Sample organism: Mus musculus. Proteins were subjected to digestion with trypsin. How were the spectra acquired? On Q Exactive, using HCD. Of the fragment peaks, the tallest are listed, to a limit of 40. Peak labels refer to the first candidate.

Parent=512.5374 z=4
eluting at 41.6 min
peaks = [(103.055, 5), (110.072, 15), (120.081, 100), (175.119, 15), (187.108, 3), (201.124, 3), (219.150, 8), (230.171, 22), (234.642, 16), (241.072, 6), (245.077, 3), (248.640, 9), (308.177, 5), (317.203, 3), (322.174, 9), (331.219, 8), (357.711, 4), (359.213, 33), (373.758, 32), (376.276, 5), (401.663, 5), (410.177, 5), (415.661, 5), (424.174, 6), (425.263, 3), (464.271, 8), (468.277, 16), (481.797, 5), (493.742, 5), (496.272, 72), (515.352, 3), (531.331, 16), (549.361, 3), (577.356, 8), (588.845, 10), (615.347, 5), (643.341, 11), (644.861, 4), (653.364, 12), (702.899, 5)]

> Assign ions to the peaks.
175.119,y1+ +R
373.758,y4++ +TLK[+229.1629]
481.797,y6++ +TD
531.331,y7++ +V
588.845,y8++ +D
653.364,y9++ +E
702.899,y10++ +V
359.213,b1+ +[+229.1629]-E
496.272,b2+ +H
248.640,b2++
643.341,b3+ +F
322.174,b3++
493.742,b6++ +VED
515.352,y2-NH3+
331.219,a1+
468.277,a2+
615.347,a3+
201.124,int VT
245.077,int ED
110.072,imm H
120.081,imm F
230.171,tag ion

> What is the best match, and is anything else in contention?
1. [+229.1629]-EHFVEDVTDTLK[+229.1629]R, 0.99

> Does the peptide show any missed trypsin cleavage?
missed=1; after K12.